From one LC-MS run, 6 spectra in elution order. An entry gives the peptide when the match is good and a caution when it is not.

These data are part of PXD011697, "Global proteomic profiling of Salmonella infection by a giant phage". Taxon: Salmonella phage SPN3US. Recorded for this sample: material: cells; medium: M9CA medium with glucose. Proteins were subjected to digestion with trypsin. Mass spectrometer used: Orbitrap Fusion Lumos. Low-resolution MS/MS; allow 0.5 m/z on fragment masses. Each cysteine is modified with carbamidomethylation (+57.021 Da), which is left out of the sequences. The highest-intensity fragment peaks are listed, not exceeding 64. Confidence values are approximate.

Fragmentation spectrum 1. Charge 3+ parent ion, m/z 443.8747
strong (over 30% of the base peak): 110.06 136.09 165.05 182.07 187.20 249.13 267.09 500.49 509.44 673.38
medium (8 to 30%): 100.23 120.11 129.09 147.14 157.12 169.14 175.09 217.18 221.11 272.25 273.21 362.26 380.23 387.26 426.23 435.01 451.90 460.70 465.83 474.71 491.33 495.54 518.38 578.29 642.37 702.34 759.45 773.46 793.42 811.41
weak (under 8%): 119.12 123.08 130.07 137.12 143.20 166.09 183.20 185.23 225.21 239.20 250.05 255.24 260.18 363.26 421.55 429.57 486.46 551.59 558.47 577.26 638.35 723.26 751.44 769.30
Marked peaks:
182.07  y1
260.18  y4(2+)
267.09  b2
380.23  b3
255.24  b4(2+)
811.41  b7
474.71  b8(2+)
518.38  b9(2+)
249.13  b2-18
362.26  b3-18
491.33  b4-18
578.29  b5-18
465.83  b8-18(2+)
239.20  a2
509.44  b9-18(2+) or b4
110.06  immonium H
136.09  immonium Y
363.26  b3-18 isotope
Suggested sequence: EHIESNTHSLY
ID confidence: 0.99

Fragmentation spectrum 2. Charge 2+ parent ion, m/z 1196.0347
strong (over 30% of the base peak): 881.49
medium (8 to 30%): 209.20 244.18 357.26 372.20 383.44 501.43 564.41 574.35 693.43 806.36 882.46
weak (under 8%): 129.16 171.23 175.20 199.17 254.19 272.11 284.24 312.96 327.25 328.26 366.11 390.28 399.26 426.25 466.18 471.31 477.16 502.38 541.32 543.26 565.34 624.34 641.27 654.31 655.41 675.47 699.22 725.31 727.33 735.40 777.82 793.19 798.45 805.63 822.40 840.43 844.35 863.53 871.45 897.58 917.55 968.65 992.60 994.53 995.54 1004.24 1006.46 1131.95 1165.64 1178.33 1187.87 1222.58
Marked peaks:
175.20  y1
390.28  y3
477.16  y4
564.41  y5
727.33  y6
881.49  y8
1165.64  y11
1222.58  y12
272.11  y2-17
372.20  y3-18
863.53  y8-18
574.35  y11-18(2+)
541.32  b5-18
565.34  y5 isotope
882.46  y8 isotope
Suggested sequence: DELSNSQTFM[+15.9949]GGNIPGYSSTNR
ID confidence: 0.65
Lower-ranked matches: DQLSNSQTFM[+15.9949]GGNIPGYSSTNR via the M+1 peak (prob. 0.25)
More than one peptide fits the precursor and some of the fragments.

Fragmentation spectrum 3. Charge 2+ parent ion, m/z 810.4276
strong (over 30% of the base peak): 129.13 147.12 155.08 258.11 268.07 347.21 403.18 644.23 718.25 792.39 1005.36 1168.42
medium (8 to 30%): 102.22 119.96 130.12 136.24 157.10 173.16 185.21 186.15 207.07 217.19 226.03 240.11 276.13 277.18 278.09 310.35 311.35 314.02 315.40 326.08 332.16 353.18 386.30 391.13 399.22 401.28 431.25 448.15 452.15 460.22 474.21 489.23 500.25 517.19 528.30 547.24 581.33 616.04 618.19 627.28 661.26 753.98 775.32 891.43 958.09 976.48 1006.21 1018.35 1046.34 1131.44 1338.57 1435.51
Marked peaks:
147.12  y1
276.13  y2
347.21  y3
460.22  y4
547.24  y5
661.26  y6
792.39  y7
891.43  y8
1005.36  y9
1168.42  y10
1338.57  y12
1435.51  y13
718.25  y13(2+)
753.98  y14(2+)
185.21  b2
452.15  b5
129.13  y1-18
258.11  y2-18
644.23  y6-17
775.32  y7-17
157.10  a2
136.24  immonium Y
1006.21  y9 isotope
Suggested sequence: IAPGLYNVMNSIAEK
ID confidence: 0.99

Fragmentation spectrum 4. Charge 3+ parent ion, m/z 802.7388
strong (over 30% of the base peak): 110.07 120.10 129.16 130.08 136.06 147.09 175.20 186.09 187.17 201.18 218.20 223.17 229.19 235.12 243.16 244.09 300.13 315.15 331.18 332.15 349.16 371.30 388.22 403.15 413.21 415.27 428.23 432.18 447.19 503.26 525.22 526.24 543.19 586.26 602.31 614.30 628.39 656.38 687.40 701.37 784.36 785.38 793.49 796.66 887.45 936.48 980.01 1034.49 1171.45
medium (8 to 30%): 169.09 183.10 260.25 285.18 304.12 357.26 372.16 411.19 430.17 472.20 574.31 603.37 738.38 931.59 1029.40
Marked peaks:
175.20  y1
614.30  y5
701.37  y6
887.45  y8
1034.49  y9
586.26  y10(2+)
936.48  y16(2+)
980.01  y17(2+)
1029.40  y18(2+)
186.09  b2
349.16  b3
169.09  b2-17
331.18  b3-18
430.17  b4-18
110.07  immonium H
120.10  immonium F
136.06  immonium Y
Suggested sequence: QGYVSTEELVEHFSVSPQTIR
ID confidence: 0.99

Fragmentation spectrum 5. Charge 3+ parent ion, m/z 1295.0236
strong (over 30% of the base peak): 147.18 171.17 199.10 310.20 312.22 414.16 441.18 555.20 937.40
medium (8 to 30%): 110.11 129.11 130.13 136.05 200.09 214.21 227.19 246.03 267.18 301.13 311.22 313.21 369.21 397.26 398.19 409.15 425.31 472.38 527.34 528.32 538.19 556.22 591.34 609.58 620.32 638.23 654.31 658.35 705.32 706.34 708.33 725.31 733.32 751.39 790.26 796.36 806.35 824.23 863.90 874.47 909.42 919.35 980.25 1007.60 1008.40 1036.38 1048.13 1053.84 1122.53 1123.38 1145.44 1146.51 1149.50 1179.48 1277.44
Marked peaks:
147.18  y1
310.20  y2
441.18  y3
555.20  y4
654.31  y5
1145.44  y10
1053.84  y30(3+)
199.10  b2
312.22  b3
425.31  b4
725.31  b7
1179.48  b11
129.11  y1-18
538.19  y4-17
708.33  b7-17
171.17  a2
397.26  a4
658.35  y18(3+) or b13-18(2+)
1122.53  b10 or b22(2+)
110.11  immonium H
136.05  immonium Y
556.22  y4 isotope
1146.51  y10 isotope
Suggested sequence: VVILGQDPYHGPGQAHGLAFSVRPGIAPPPSLVNMYK
ID confidence: 0.90

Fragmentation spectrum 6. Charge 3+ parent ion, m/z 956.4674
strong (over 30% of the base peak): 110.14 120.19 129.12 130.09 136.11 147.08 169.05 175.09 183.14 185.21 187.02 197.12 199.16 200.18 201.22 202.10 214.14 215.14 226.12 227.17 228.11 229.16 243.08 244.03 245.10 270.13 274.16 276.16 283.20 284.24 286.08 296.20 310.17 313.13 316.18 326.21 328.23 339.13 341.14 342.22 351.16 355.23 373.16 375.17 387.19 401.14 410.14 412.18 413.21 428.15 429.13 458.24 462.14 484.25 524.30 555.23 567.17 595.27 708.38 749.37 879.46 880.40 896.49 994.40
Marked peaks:
175.09  y1
274.16  y2
387.19  y3
524.30  y4
595.27  y5
708.38  y6
879.46  y8
896.49  y16(2+)
243.08  b2
215.14  a2
110.14  immonium H
120.19  immonium F
136.11  immonium Y
880.40  y8 isotope
Suggested sequence: IEENSDIGFASGLTFYEDGNLAHLVR
ID confidence: 0.90